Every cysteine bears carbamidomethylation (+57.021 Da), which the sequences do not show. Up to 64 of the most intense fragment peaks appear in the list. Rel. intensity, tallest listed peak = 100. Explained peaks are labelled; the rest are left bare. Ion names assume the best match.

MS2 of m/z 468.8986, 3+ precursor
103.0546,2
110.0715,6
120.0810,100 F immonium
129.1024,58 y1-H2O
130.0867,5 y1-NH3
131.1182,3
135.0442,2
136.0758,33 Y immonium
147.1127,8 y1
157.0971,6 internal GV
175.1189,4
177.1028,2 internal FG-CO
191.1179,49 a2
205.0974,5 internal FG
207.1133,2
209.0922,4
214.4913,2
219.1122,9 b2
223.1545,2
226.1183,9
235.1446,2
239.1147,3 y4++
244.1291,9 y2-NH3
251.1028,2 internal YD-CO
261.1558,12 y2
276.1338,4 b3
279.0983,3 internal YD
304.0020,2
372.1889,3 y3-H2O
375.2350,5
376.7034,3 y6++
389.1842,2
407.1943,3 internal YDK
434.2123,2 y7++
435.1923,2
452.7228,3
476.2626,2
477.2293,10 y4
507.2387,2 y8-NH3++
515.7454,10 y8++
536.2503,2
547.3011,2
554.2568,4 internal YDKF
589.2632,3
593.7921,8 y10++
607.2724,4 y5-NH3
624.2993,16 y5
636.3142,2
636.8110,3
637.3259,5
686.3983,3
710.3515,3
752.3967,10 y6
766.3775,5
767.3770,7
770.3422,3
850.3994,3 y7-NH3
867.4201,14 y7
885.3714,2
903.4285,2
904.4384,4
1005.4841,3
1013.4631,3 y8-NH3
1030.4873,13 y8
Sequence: AFGVYDKFSENK
Confidence in the match: 99%
Other candidates: nothing close
Modifications: none
Monoisotopic mass: 1403.6721 Da
Share of listed intensity explained: 80%
Bond coverage: 9 of 11
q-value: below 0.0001
Protein's organism: Helicobacter cinaedi
Measured neutral mass: 1403.674 Da
Stretches of unproven order: A1-F2, S9-E10
Further peaks fit a co-eluting peptide: IQGVTHEFDSIR, 3+, precursor 467.91. Ions: y1 175.1189, y3 375.2350, y5 637.3259, y6 766.3775, y7 903.4285

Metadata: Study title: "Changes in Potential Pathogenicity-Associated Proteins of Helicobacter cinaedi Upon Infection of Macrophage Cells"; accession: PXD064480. The analysed material came from Helicobacter cinaedi CCUG 18818 = ATCC BAA-847. Digestion protease: trypsin. Acquisition was done on Q Exactive HF.